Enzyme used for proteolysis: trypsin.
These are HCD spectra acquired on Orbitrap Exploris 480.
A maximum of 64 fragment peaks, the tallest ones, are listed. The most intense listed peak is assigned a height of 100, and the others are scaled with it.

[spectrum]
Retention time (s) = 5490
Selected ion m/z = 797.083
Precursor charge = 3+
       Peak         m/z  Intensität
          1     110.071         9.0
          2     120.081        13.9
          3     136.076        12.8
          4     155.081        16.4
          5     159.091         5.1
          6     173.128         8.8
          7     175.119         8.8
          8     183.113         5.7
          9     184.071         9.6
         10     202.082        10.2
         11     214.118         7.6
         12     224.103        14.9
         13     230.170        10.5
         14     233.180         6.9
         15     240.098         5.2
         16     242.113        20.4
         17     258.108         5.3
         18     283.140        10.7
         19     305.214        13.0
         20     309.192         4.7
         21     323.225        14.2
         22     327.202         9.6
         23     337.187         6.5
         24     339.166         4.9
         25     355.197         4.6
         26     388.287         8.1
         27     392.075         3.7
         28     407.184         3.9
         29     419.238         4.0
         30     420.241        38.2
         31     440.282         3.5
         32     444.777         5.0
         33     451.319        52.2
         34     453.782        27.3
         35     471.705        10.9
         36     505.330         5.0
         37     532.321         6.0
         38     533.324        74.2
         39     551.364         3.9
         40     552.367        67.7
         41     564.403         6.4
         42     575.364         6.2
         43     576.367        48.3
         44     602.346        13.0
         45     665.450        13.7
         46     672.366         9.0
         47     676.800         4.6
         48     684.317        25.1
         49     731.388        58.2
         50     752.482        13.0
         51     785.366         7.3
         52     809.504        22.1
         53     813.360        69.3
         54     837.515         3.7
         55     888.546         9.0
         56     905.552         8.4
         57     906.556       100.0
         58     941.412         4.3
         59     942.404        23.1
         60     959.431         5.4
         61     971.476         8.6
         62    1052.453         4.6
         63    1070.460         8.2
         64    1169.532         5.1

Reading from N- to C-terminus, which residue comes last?
K, lysine.

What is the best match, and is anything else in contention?
[TMTpro]-DIC[Trioxidation]EEQVNSLPGSITK[TMTpro]
Assignment confidence: fairly high

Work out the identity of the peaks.
906.56 -> y6+, 533.32 -> b2+, 813.36 -> b4+, 552.37 -> y2+, 451.32 -> y1+, 420.24 -> b1+, 453.78 -> y6++, 684.32 -> b3+, 942.40 -> b5+, 809.50 -> y5+, 242.11 -> int PGS, 155.08 -> int PG, 224.10 -> int PGS-H2O, 665.45 -> y3+, 305.21 -> cleaved tag, 752.48 -> y4+, 602.35 -> y9-NH3++, 202.08 -> int NS, 184.07 -> int NS-H2O, 888.55 -> y6-H2O+, 1070.46 -> b6+, 214.12 -> int VN, 785.37 -> a4+, 258.11 -> int EQ, 240.10 -> int EQ-H2O, 1169.53 -> b7+, 444.78 -> y6-H2O++, 505.33 -> a2+, 355.20 -> int SLPG, 1052.45 -> b6-H2O+